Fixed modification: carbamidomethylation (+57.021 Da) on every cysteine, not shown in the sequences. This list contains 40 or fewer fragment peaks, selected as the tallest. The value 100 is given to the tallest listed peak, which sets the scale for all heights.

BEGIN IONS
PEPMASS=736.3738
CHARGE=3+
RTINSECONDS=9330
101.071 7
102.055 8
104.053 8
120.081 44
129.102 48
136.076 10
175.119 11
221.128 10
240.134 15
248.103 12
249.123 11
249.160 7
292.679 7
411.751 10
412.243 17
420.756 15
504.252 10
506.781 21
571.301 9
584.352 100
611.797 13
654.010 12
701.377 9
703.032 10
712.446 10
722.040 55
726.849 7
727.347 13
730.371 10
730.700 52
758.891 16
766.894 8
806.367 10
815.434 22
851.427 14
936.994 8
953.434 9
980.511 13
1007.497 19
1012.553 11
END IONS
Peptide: (carb)-GFSDKLDFLEGDQKPLAQR (confidence 0.99)
PTMs: carbamylation on the N-terminus; Formula: C97H151N27O32; Precursor mass error: -1.0 ppm; Share of listed intensity explained: 63%; Cleavages seen: 13 of 18; Precursor neutral mass: 2206.100 Da; Order not shown by the fragments: D4-K5, G11-D12, P15-Q18
Fragment annotation:
  101.07 imm. Q
  102.06 imm. E
  120.08 imm. F
  175.12 y1+
  248.10 b2+
  292.68 y5++
  412.24 y7-NH3++
  420.76 y7++
  506.78 y9++
  571.30 y10++
  584.35 y5+
  654.01 y17+++
  701.38 y12++
  703.03 y18+++
  712.45 y6+
  730.37 precursor-H2O+++
  730.70 precursor-NH3+++
  758.89 y13++
  806.37 b7+
  815.43 y14++
  936.99 y16++
  953.43 b8+
  980.51 y17++
  1012.55 y9+

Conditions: Taxonomy: Homo sapiens. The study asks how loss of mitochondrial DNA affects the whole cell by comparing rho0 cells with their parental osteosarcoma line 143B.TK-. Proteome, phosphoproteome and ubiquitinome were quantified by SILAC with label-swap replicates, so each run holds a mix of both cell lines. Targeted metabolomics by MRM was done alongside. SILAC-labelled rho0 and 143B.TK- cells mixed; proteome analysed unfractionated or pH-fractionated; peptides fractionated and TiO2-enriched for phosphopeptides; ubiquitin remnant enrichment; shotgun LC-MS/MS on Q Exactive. The sample: material: cells; strain: 143B.TK- and its rho0 derivative (mixed); method: SILAC labelling, Q Exactive; silac mix: rho0 cells versus parental 143B.TK- cells. Protein cleavage by trypsin. Fragmentation mode: HCD.